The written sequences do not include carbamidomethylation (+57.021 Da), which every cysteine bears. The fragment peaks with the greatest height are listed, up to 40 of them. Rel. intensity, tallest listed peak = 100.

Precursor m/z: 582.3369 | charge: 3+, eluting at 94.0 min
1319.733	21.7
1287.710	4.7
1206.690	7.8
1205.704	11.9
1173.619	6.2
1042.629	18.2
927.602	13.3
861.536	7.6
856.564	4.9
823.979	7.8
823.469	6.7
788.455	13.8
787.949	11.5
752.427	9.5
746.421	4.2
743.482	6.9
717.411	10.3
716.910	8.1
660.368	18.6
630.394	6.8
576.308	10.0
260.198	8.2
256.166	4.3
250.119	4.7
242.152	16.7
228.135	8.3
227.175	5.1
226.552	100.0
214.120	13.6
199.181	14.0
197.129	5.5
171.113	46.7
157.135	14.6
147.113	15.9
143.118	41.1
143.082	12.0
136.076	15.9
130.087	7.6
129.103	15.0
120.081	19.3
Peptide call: VAAAINYDALIRDVLK (confidence 99%)
Precursor mass error: +0.3 ppm
Backbone bonds with an ion: 13 of 15
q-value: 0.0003
Termini: one end was not made by the enzyme
Peak assignments: [(129.103, "y(1)-18"), (130.087, "y(1)-17"), (136.076, "immonium Y"), (143.082, "int AA"), (143.118, "a(2)"), (147.113, "y(1)"), (171.113, "b(2)"), (199.181, "int LI-28"), (214.120, "int AAA"), (227.175, "int LI"), (228.135, "int IN"), (242.152, "b(3)"), (256.166, "int AAI"), (260.198, "y(2)"), (630.394, "y(5)"), (660.368, "y(11)^2"), (716.910, "y(12)^2"), (717.411, "y(12)^2+i"), (743.482, "y(6)"), (752.427, "y(13)^2"), (787.949, "y(14)^2"), (788.455, "y(14)^2+i"), (823.469, "y(15)^2"), (856.564, "y(7)"), (927.602, "y(8)"), (1042.629, "y(9)"), (1205.704, "y(10)"), (1319.733, "y(11)")]

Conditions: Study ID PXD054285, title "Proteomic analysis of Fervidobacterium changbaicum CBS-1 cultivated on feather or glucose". The origin of the sample is Fervidobacterium changbaicum. The sample: strain: CBS-1; genome: CP026721. The protease here was trypsin. For these measurements the instrument was Orbitrap Exploris 480.